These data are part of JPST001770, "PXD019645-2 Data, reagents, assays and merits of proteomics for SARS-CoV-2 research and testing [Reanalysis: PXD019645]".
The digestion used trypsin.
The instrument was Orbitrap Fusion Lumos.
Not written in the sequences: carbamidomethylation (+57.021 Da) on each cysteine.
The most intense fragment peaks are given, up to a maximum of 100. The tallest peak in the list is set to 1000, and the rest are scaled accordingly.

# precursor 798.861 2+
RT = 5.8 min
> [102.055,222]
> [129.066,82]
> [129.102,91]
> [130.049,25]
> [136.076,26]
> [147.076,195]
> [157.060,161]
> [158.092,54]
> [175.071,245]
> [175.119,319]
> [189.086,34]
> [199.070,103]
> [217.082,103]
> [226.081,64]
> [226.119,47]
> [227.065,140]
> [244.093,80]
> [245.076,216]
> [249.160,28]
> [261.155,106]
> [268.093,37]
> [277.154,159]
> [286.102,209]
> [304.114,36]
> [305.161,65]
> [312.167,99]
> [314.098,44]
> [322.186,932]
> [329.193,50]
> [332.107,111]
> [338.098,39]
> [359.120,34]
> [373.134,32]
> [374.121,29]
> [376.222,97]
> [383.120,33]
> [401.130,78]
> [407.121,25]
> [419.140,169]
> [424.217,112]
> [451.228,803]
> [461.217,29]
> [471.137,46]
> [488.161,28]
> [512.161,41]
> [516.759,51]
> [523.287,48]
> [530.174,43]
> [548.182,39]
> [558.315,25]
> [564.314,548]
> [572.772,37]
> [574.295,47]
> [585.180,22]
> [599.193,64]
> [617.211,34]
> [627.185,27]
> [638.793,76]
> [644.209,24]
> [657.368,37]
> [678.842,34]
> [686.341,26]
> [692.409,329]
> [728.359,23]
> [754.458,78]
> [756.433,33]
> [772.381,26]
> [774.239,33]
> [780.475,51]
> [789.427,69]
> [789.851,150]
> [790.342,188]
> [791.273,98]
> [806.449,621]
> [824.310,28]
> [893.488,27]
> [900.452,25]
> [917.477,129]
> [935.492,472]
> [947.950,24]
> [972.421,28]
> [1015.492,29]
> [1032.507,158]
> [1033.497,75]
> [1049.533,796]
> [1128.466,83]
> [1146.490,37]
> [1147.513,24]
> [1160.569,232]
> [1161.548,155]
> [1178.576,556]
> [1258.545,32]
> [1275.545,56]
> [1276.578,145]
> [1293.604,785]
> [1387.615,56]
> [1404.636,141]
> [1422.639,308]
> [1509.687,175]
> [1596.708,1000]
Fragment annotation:
| m/z | ion |
|---|---|
| 175.119 | y1+ |
| 322.186 | y2+ |
| 451.228 | y3+ |
| 564.314 | y4+ |
| 692.409 | y5+ |
| 806.449 | y6+ |
| 935.492 | y7+ |
| 1049.533 | y8+ |
| 1178.576 | y9+ |
| 1293.604 | y10+ |
| 1422.639 | y11+ |
| 1509.687 | y12+ |
| 175.071 | b2+ |
| 304.114 | b3+ |
| 419.140 | b4+ |
| 548.182 | b5+ |
| 791.273 | b7+ |
| 1146.490 | b10+ |
| 158.092 | y1-NH3+ |
| 305.161 | y2-NH3+ |
| 789.427 | y6-NH3+ |
| 917.477 | y7-H2O+ |
| 1032.507 | y8-NH3+ |
| 516.759 | y8-NH3++ |
| 1160.569 | y9-H2O+ |
| 1161.548 | y9-NH3+ |
| 1276.578 | y10-NH3+ |
| 638.793 | y10-NH3++ |
| 1404.636 | y11-H2O+ |
| 157.060 | b2-H2O+ |
| 286.102 | b3-H2O+ |
| 401.130 | b4-H2O+ |
| 530.174 | b5-H2O+ |
| 644.209 | b6-H2O+ |
| 774.239 | b7-NH3+ |
| 1128.466 | b10-H2O+ |
| 147.076 | a2+ |
| 789.851 | parent-H2O++ |
| 790.342 | parent-NH3++ |
| 1596.708 | parent+ |
| 189.086 | internal-SE-CO |
| 199.070 | internal-SE-H2O |
| 217.082 | internal-SE |
| 226.081 | internal-EN-H2O |
| 227.065 | internal-ED-H2O |
| 244.093 | internal-EN |
| 245.076 | internal-ED |
| 314.098 | internal-SED-H2O |
| 332.107 | internal-SED |
| 359.120 | internal-DEN |
| 373.134 | internal-ENE |
| 374.121 | internal-EDE |
| 488.161 | internal-EDEN |
| 102.055 | imm. E |
Best match: SSEDENENKIEFR
Certainty: secure
Other candidates: none found
Modifications: none; Matched intensity: 85%; Bond coverage: 12 of 12; Measured neutral mass: 1595.707 Da; Residues whose order the peaks leave open: none